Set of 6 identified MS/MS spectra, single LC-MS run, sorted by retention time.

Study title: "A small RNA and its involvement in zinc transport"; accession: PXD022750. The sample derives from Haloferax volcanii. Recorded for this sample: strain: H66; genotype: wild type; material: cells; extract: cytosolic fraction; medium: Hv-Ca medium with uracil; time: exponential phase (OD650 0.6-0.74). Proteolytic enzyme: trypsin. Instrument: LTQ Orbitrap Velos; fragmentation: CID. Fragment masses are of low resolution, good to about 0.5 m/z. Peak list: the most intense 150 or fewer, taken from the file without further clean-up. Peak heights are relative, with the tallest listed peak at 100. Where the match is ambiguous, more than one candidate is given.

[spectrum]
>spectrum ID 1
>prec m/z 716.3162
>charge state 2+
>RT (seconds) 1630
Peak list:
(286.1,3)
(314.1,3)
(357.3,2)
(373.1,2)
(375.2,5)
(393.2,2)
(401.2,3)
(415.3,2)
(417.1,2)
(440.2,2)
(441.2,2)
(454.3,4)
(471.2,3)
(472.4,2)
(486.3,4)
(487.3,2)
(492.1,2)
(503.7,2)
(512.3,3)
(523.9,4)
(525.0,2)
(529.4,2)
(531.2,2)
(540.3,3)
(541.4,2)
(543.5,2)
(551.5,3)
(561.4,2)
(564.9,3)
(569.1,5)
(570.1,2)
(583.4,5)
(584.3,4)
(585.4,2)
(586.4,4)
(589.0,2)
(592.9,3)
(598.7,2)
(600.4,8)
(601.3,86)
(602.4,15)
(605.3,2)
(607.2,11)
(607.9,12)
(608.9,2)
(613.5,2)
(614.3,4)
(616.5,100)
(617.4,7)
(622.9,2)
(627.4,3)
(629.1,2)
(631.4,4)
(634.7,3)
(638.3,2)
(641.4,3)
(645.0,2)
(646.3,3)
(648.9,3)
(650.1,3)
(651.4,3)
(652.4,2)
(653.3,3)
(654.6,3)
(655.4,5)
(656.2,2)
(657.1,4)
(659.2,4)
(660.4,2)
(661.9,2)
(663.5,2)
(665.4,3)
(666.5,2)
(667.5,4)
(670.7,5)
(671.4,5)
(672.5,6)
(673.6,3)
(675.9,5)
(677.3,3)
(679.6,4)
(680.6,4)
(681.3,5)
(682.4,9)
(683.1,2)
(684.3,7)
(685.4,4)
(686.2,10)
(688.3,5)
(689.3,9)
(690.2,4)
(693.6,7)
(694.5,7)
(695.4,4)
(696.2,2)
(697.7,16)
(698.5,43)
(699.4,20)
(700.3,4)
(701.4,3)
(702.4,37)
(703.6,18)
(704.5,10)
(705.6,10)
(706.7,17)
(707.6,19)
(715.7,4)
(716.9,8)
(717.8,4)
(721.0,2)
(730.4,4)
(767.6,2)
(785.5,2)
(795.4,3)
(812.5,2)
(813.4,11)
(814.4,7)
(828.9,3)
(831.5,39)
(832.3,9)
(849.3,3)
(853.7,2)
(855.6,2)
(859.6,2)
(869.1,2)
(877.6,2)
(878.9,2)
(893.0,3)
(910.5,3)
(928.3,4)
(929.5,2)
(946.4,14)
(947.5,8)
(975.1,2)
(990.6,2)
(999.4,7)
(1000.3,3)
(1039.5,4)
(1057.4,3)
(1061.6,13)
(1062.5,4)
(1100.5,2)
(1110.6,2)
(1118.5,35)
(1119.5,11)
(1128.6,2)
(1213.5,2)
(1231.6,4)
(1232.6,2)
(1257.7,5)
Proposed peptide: AELGDDETPEAER - very high, 99%
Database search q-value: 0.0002; Observed mass: 1430.618 Da
Assignments:
m/z 616.5: y11(2+)
m/z 601.3: b6 or y5
m/z 831.5: y7
m/z 702.4: y6
m/z 1118.5: y10
m/z 707.6: prec-H2O(2+)
m/z 703.6: y6+i
m/z 946.4: y8
m/z 1061.6: y9
m/z 813.4: b8-H2O
m/z 1119.5: y10+i
m/z 832.3: y7+i
m/z 947.5: y8+i
m/z 375.2: y3
m/z 730.4: b7
m/z 1062.5: y9+i
m/z 1039.5: b10-H2O
m/z 1231.6: y11
m/z 1057.4: b10
m/z 1110.6: b11-H2O
m/z 1232.6: y11+i

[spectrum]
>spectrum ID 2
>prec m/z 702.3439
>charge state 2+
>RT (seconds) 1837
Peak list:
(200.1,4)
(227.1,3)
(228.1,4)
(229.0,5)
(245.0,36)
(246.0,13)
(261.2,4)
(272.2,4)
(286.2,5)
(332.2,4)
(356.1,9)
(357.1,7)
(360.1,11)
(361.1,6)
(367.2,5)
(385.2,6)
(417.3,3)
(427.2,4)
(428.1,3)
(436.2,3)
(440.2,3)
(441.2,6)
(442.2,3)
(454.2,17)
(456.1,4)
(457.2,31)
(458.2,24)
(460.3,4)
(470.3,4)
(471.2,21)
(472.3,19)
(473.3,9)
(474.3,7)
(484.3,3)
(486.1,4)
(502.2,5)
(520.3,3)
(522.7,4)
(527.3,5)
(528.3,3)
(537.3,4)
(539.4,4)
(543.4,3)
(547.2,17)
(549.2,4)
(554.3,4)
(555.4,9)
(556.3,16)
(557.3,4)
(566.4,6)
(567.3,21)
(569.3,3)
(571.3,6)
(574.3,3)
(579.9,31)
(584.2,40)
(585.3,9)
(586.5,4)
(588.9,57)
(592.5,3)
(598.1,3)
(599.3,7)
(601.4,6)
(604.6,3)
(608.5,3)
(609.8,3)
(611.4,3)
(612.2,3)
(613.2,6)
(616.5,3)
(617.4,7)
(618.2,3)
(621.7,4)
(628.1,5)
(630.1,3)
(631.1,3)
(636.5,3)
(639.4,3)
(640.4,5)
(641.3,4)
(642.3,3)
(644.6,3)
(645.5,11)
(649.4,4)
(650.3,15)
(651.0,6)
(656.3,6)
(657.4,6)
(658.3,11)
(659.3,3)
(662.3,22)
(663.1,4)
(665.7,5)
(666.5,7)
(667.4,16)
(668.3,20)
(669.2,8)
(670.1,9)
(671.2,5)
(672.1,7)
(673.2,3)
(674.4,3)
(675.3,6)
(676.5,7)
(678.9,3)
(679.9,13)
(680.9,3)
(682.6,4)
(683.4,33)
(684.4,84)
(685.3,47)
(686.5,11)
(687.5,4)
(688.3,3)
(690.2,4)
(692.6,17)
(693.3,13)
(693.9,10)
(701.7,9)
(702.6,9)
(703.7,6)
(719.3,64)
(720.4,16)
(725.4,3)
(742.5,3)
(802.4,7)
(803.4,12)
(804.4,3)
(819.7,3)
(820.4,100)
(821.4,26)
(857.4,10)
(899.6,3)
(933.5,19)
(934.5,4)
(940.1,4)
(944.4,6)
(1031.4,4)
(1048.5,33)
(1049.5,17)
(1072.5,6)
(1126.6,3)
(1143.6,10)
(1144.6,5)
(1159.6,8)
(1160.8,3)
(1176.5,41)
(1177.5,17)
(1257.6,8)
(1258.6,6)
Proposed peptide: NIQDITGDSQANK - very high, 99%
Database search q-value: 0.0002; Observed mass: 1402.673 Da
Assignments:
m/z 820.4: y8
m/z 719.3: y7
m/z 588.9: y11(2+)
m/z 1176.5: y11
m/z 584.2: b5
m/z 1048.5: y10
m/z 579.9: y11-H2O(2+)
m/z 821.4: y8+i
m/z 662.3: y6
m/z 567.3: b5-NH3
m/z 471.2: b4
m/z 668.3: b6-NH3
m/z 933.5: y9
m/z 547.2: y5
m/z 1177.5: y11+i
m/z 454.2: b4-NH3
m/z 1049.5: y10+i
m/z 720.4: y7+i
m/z 556.3: a5
m/z 667.4: b6-H2O
m/z 693.3: prec-H2O(2+)
m/z 803.4: y8-NH3
m/z 360.1: y7(2+)
m/z 645.5: y12(2+)
m/z 1143.6: b11
m/z 857.4: b8
m/z 585.3: b5+i
m/z 356.1: b3
m/z 1257.6: b12
m/z 669.2: b6-NH3+i
m/z 802.4: y8-H2O
m/z 1258.6: b12+i
m/z 566.4: b5-H2O
m/z 944.4: b9
m/z 1072.5: b10
m/z 1144.6: b11+i
m/z 934.5: y9+i
m/z 663.1: y6+i
m/z 332.2: y3
m/z 1031.4: y10-NH3
m/z 200.1: a2
m/z 460.3: y4
m/z 261.2: y2
m/z 228.1: b2
m/z 725.4: b7-NH3
m/z 804.4: y8-NH3+i

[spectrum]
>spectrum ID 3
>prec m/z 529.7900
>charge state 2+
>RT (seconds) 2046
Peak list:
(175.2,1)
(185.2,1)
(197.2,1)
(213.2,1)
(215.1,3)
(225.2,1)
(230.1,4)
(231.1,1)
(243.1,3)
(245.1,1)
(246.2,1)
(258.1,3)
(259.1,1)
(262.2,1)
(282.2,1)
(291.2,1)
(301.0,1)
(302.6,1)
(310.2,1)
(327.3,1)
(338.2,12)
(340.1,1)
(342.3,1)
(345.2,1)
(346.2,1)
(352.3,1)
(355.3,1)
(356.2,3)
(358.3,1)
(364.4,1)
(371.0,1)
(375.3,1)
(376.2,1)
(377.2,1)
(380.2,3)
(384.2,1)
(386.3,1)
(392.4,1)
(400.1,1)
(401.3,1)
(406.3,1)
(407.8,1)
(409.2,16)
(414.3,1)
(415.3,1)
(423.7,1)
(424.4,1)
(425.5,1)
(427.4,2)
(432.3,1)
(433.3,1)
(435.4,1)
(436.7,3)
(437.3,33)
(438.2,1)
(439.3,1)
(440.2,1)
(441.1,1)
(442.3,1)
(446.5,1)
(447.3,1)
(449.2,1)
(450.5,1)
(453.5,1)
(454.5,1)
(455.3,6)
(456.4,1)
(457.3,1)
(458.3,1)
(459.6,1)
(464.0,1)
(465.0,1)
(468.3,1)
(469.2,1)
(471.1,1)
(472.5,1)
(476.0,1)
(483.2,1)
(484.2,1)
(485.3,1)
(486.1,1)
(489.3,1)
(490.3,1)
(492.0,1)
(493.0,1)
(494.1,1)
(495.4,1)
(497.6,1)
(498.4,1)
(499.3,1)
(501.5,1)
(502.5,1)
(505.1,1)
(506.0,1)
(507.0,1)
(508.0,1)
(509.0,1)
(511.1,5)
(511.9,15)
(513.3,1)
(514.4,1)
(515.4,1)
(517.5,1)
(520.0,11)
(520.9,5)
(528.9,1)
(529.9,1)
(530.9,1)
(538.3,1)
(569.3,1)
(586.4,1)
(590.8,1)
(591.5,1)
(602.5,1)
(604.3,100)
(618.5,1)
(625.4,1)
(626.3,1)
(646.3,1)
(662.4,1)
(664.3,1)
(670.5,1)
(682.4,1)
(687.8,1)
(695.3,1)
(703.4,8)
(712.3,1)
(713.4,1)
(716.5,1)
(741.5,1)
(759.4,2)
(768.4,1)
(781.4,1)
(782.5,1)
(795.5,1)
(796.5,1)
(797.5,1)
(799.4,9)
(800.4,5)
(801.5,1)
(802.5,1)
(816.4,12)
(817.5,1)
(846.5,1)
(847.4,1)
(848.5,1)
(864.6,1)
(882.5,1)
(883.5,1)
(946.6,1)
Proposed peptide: EILVPTDGSK - high, 90%
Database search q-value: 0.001; Observed mass: 1057.565 Da
Assignments:
m/z 604.3: y6
m/z 437.3: b4-H2O
m/z 816.4: y8
m/z 338.2: b3-H2O
m/z 799.4: y8-NH3
m/z 703.4: y7
m/z 455.3: b4
m/z 800.4: y8-NH3+i
m/z 356.2: b3
m/z 243.1: b2
m/z 215.1: a2
m/z 817.5: y8+i
m/z 438.2: b4-H2O+i
m/z 456.4: b4+i

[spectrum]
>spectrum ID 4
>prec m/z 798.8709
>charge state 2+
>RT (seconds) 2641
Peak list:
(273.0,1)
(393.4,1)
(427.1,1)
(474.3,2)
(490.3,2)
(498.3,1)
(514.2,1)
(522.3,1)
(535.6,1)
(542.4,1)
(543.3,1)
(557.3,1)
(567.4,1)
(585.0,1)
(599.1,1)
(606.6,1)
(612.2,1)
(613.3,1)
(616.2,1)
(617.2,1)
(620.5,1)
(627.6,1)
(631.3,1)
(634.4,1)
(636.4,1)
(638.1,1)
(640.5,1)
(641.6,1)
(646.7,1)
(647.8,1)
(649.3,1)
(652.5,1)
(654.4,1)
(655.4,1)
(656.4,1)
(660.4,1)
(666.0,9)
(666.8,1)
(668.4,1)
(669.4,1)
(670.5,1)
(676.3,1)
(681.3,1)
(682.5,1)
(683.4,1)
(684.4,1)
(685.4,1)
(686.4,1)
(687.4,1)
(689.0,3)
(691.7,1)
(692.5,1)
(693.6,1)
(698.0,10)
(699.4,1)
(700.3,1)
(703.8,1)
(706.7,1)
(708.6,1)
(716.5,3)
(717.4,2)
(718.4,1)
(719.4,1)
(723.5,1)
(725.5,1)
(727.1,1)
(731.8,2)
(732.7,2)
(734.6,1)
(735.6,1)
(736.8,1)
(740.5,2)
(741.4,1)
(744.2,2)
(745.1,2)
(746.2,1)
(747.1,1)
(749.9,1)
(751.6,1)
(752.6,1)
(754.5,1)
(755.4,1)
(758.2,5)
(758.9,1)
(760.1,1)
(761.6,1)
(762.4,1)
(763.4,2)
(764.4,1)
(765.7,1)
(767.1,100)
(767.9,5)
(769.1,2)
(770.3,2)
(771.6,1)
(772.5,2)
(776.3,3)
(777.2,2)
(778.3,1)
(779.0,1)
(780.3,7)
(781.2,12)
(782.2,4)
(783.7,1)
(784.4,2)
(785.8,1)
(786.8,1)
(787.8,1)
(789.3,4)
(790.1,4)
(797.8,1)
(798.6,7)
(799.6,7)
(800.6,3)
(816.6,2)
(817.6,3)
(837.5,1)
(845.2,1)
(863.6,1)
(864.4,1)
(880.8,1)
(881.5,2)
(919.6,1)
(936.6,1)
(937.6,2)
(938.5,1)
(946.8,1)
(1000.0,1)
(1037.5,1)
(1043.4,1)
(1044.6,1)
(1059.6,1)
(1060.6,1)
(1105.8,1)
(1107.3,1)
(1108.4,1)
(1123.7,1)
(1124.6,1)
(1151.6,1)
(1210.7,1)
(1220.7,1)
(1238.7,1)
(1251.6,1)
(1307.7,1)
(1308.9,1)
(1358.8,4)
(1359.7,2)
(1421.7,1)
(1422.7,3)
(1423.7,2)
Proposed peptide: SDRDM[+15.9949]LFPETVDR - high, 90%
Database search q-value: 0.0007; Observed mass: 1595.727 Da
Assignments:
m/z 698.0: y11(2+)
m/z 1422.7: b12
m/z 689.0: y11-H2O(2+)
m/z 490.3: y4
m/z 881.5: b7
m/z 1423.7: b12+i

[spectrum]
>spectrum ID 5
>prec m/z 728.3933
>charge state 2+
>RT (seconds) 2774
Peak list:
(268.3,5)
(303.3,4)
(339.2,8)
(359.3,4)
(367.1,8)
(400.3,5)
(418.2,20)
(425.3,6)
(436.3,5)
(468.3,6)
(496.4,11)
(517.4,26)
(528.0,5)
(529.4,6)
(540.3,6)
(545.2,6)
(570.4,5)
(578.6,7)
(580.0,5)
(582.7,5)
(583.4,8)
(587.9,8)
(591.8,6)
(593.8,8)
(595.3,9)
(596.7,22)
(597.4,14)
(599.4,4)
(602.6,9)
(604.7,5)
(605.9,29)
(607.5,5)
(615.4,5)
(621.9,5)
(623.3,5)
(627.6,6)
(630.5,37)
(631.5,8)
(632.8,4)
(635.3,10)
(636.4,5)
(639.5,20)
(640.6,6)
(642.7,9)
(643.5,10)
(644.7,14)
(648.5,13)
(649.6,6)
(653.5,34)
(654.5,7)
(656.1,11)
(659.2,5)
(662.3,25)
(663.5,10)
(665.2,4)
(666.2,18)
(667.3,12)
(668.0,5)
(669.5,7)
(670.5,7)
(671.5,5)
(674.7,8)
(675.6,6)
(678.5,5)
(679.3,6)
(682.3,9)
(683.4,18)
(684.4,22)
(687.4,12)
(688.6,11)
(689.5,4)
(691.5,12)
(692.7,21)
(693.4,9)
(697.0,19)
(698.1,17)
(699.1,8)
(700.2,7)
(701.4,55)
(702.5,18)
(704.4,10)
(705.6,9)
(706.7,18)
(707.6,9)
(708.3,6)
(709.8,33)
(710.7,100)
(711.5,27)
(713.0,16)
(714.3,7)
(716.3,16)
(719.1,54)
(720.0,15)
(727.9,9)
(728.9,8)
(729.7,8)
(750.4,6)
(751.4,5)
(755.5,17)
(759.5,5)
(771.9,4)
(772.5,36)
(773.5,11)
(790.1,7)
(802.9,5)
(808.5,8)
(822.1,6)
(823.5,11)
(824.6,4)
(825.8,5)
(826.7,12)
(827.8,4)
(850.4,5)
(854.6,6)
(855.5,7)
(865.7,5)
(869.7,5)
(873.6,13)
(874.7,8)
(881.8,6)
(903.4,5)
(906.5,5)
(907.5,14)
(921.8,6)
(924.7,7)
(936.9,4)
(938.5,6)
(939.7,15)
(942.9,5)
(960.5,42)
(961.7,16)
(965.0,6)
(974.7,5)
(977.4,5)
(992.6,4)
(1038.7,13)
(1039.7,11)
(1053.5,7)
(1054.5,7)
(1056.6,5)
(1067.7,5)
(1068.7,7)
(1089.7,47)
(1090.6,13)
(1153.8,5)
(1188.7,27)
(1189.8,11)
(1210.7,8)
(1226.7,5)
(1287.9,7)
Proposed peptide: APVVESTAALVDAGR - very high, 99%
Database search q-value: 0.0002; Observed mass: 1454.772 Da
Assignments:
m/z 701.4: y7
m/z 719.1: prec-H2O(2+)
m/z 1089.7: y11
m/z 960.5: y10
m/z 630.5: y6
m/z 772.5: y8
m/z 1188.7: y12
m/z 517.4: y5
m/z 684.4: b7
m/z 418.2: y4
m/z 702.5: y7+i
m/z 755.5: b8
m/z 939.7: b10
m/z 644.7: y13(2+)
m/z 1038.7: b11
m/z 873.6: y9
m/z 1090.6: y11+i
m/z 1189.8: y12+i
m/z 773.5: y8+i
m/z 496.4: b5
m/z 1039.7: b11+i
m/z 631.5: y6+i
m/z 583.4: b6
m/z 874.7: y9+i
m/z 808.5: b9-H2O
m/z 855.5: y9-H2O
m/z 468.3: a5
m/z 400.3: y4-H2O
m/z 268.3: b3
m/z 1153.8: b12
m/z 303.3: y3

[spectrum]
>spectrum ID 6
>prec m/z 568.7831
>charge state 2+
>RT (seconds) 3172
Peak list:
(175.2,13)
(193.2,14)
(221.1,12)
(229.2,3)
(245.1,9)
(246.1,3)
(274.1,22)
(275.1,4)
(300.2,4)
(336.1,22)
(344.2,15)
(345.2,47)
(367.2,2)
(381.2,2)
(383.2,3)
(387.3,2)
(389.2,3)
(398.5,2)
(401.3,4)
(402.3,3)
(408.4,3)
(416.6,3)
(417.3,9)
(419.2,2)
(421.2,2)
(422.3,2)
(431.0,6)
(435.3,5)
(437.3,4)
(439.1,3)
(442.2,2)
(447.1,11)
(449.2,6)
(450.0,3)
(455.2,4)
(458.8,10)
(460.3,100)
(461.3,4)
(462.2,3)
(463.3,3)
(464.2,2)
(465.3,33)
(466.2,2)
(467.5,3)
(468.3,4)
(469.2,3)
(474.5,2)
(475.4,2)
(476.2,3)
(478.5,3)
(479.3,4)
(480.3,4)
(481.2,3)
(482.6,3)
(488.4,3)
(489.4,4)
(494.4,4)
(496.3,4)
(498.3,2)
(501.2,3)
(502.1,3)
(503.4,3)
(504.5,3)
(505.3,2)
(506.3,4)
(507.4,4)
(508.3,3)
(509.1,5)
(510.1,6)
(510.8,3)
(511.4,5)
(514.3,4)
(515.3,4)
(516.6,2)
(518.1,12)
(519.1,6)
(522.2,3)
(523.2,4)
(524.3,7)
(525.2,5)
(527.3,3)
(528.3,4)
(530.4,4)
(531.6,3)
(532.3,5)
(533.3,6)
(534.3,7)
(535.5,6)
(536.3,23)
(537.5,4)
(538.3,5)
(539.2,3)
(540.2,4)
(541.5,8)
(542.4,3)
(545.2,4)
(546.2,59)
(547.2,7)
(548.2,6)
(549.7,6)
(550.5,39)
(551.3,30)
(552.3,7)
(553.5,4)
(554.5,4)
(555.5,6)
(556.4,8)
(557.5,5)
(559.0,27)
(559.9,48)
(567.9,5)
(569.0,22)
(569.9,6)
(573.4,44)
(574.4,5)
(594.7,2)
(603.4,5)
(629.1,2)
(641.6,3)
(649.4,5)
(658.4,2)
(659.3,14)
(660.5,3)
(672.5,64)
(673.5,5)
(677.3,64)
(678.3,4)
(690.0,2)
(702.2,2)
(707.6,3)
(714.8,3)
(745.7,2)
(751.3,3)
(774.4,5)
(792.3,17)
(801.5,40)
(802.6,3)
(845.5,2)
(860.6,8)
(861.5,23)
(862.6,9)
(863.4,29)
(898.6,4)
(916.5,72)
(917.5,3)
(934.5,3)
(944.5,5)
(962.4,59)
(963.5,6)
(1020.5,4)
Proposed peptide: GYDEVLDAVR - very high, 99%
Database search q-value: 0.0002; Observed mass: 1135.552 Da
Assignments:
m/z 460.3: y4
m/z 916.5: y8
m/z 672.5: y6
m/z 677.3: b6
m/z 962.4: b9
m/z 546.2: b5-H2O
m/z 559.9: prec-H2O(2+)
m/z 345.2: y3
m/z 573.4: y5
m/z 801.5: y7
m/z 465.3: b4
m/z 863.4: b8
m/z 274.1: y2
m/z 336.1: b3
m/z 792.3: b7
m/z 193.2: a2
m/z 659.3: b6-H2O
m/z 175.2: y1
m/z 221.1: b2
m/z 447.1: b4-H2O
m/z 458.8: y8(2+)
m/z 556.4: y5-NH3
m/z 547.2: b5-H2O+i
m/z 963.5: b9+i
m/z 673.5: y6+i
m/z 574.4: y5+i
m/z 944.5: b9-H2O
m/z 461.3: y4+i
m/z 678.3: b6+i
m/z 802.6: y7+i
m/z 917.5: y8+i
m/z 466.2: b4+i